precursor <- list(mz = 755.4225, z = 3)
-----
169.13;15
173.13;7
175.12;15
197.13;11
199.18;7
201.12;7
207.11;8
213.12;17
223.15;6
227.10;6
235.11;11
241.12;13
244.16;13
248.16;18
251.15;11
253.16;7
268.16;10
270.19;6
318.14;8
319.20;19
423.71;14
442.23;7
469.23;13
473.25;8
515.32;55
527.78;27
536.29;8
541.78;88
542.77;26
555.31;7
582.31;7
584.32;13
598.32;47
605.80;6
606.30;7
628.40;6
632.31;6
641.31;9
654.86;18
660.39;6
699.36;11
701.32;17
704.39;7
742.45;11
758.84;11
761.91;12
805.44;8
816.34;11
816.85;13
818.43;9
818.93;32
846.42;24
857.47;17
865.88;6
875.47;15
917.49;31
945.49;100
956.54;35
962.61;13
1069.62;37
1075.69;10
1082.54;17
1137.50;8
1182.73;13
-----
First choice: IRHEYFVHLIVDNLPVATK
Est. probability: 0.99
Modified residues: none; Molecular formula: C106H166N28O27; Explained intensity: 68%; Cleavages seen: 14 of 18; Measured neutral mass: 2263.246 Da
Assignments:
248.16	y2
319.20	y3
515.32	y5
628.40	y6
742.45	y7
857.47	y8
956.54	y9
1069.62	y10
660.39	y12++
270.19	b2
536.29	b4
699.36	b5
846.42	b6
423.71	b6++
945.49	b7
473.25	b7++
1082.54	b8
541.78	b8++
598.32	b9++
654.86	b10++
704.39	b11++
761.91	b12++
818.93	b13++
875.47	b14++
201.12	y4-NH3++
253.16	b2-NH3
818.43	a6
917.49	a7
169.13	PV-CO internal
197.13	PV internal
223.15	HL-CO internal
251.15	HL internal
268.16	PVA internal
442.23	IVDN internal

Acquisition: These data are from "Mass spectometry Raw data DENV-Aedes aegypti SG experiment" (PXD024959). Species in the dataset: Aedes aegypti and Dengue virus. Proteins were subjected to digestion with trypsin.